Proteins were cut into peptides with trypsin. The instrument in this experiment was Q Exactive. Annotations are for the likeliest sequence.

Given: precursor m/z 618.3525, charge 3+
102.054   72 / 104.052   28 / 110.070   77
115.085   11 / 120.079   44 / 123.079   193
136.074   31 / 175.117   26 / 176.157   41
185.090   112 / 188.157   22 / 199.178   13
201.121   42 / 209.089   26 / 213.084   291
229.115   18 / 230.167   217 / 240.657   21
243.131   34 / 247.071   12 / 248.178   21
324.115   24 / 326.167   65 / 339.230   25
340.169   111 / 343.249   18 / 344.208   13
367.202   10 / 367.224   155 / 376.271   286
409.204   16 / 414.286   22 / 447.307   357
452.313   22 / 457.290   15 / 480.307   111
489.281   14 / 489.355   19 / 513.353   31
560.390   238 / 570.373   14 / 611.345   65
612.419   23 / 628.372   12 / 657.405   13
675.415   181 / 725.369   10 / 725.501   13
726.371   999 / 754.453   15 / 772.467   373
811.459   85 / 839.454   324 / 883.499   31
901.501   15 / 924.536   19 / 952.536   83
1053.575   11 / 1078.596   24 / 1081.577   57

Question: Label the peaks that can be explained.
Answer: y1 +K(tmt) at 376.27 | y2 +A at 447.31 | y3 +L at 560.39 | y4 +D at 675.42 | y5 +P at 772.47 | y6 +E at 901.50 | b1 +(tmt)-H at 367.22 | b2 +L at 480.31 | b2 2+ at 240.66 | b3 +M at 611.35 | b4 +D at 726.37 | b5 +L at 839.45 | b6 +L at 952.54 | b7 +E at 1081.58 | y4-H2O at 657.41 | y5-H2O at 754.45 | y6-H2O at 883.50 | a1 at 339.23 | a2 at 452.31 | a5 at 811.46 | a6 at 924.54 | internal PD-CO at 185.09 | internal DL-CO at 201.12 | internal PD at 213.08 | internal DL at 229.12 | internal LE at 243.13 | internal MD at 247.07 | internal PDL at 326.17 | imm E at 102.05 | imm M at 104.05 | imm H at 110.07 | cleaved tag at 230.17

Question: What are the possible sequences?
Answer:
  (tmt)-HLMDLLEPDLAK(tmt) | very high

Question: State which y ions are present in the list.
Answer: y1, y2, y3, y4, y5 and y6.

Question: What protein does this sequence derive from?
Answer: Uncharacterized protein (NEMVEDRAFT_v1g129046, A7SRN9), residues 581 to 592; number of other genes with the same peptide: 1.

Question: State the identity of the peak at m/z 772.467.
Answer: m/z 772.467: y5, the last 5 residues (PDLAK), charge 1+.

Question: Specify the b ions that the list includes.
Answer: b1, b2, b3, b4, b5, b6 and b7.